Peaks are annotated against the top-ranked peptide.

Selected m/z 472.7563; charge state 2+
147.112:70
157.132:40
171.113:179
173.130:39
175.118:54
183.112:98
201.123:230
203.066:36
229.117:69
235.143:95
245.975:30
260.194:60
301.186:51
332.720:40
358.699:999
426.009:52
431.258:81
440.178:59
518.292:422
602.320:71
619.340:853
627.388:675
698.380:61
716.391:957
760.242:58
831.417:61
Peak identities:
mz,ion
147.112,y1+ +K
260.194,y2+ +L
431.258,y4+ +GN
518.292,y5+ +S
619.340,y6+ +T
716.391,y7+ +P
358.699,y7++
831.417,y8+ +D
229.117,b2+ +LD
698.380,y7-H2O+
201.123,a2+
Leading candidate: LDPTSGNLK
Estimated probability: 0.99
Other contenders: none found
Modified residues: none
Elemental formula: C40H69N11O15
Explained intensity: 71%
Bond coverage: 7 of 8
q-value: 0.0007
Order taken from the database: G6-N7

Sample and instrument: The sample derives from Arabidopsis thaliana. The enzyme used for digestion was trypsin.